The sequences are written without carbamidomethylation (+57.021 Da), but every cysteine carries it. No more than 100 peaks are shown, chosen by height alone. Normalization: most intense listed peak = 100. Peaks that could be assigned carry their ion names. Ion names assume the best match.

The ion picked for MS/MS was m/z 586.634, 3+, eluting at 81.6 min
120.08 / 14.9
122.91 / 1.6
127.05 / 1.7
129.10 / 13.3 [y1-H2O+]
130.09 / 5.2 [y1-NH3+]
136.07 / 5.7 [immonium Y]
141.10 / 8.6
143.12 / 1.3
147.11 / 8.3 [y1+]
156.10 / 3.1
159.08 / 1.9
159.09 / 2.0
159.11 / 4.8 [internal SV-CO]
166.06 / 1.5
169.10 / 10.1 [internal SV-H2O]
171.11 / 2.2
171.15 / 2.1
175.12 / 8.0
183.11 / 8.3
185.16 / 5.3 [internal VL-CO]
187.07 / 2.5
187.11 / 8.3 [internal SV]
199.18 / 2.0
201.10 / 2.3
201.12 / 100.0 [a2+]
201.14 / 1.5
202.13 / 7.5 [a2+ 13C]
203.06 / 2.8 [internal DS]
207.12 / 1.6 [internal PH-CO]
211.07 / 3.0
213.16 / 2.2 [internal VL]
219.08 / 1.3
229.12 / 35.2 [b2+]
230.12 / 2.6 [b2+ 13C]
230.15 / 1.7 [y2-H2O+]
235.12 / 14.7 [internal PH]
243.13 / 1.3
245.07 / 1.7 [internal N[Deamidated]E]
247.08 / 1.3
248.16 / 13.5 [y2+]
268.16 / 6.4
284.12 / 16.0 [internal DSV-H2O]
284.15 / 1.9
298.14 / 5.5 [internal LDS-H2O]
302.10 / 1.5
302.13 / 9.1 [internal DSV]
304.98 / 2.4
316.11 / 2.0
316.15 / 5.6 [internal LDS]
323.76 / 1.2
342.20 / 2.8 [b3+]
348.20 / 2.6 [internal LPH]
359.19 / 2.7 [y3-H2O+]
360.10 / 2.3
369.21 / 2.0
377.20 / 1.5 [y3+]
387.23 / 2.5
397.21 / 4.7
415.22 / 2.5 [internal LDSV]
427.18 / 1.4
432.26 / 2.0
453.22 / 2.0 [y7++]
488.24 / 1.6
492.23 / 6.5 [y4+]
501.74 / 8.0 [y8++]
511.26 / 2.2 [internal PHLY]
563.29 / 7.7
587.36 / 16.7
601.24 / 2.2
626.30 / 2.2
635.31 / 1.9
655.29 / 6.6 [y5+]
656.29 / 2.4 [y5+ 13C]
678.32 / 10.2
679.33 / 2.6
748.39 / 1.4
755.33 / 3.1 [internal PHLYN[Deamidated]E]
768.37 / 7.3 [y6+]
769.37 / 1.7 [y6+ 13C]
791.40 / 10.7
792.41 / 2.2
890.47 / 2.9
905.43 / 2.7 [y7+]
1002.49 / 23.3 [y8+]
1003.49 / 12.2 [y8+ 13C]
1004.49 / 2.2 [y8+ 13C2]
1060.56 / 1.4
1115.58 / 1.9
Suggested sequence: DLLDSVLPHLYN[Deamidated]ETK
Certainty: 0.99
Competing matches: none in contention
Mods: deamidation on N12
Elemental formula: C79H124N18O27
Calculated mass: 1756.8883 Da
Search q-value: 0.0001
From protein: Cullin-associated NEDD8-dissociated protein 1 (Cand1, Q6ZQ38)
Protein positions: 1043-1057
Organism: Mus musculus
Precursor neutral mass: 1756.880 Da
Residues the ladder does not order: D1-L2, D4-L7

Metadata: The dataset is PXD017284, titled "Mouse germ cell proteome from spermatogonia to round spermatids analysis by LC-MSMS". The sample was taken from Mus musculus. Conditions of this sample: material: male germ cells; fraction: fraction 1. Proteins were proteolysed with trypsin. Instrument: Q Exactive HF; fragmentation: HCD.